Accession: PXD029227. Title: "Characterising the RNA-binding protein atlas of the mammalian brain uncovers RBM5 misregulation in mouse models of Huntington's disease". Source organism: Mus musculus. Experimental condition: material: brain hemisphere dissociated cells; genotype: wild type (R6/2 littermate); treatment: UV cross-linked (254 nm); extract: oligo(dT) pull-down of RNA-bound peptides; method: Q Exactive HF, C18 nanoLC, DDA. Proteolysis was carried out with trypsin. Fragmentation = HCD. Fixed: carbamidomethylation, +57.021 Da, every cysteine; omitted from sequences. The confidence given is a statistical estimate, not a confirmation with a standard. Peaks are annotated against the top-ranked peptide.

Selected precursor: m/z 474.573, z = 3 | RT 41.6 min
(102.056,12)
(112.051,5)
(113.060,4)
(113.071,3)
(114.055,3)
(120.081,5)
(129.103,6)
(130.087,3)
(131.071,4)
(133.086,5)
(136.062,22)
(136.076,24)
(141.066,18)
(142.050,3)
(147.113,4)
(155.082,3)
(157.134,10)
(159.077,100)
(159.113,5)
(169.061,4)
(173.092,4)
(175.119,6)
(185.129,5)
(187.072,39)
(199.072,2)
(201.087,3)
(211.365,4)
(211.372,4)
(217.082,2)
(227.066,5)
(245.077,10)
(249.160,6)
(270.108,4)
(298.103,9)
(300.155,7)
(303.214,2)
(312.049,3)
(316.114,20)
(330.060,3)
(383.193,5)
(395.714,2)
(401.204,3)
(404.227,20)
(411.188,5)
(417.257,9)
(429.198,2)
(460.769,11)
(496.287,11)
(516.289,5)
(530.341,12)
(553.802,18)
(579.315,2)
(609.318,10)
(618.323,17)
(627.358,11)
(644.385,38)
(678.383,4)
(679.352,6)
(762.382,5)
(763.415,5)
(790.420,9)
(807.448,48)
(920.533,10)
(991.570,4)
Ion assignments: 159.077 = a(2)+, 807.448 = y(6)+, 187.072 = b(2)+, 644.385 = y(5)+, 136.076 = imm Y, 404.227 = y(6)++, 316.114 = b(3)+, 553.802 = y(9)++, 618.323 = y(10)++, 530.341 = y(4)+, 102.056 = imm E, 496.287 = y(8)++, 460.769 = y(7)++, 627.358 = y(5)-NH3+, 920.533 = y(7)+, 245.077 = int. ED, 609.318 = y(10)-H2O++, 157.134 = int. AL-CO, 417.257 = y(3)+, 790.420 = y(6)-NH3+, 298.103 = b(3)-H2O+, 300.155 = int. DAL, 129.103 = y(1)-H2O+, 185.129 = int. AL, 227.066 = int. ED-H2O, 173.092 = int. AE-CO, 147.113 = y(1)+, 991.570 = y(8)+, 169.061 = b(2)-H2O+, 201.087 = int. AE, 130.087 = y(1)-NH3+, 429.198 = int. EDAL, 303.214 = y(2)+, 395.714 = y(6)-NH3++, 217.082 = int. ED-CO
Candidate peptides:
  DAEDALYNLNRK 99%
PTMs: none | Calculated mass: 1420.6947 Da | Cleavages seen: 10 of 11 | Source protein: Serine and arginine-rich splicing factor 12 (Srsf12, A3KG57) | Taxon: Mus musculus | Neutral mass: 1420.697 Da | Order not fixed by the main ion series: D1-A2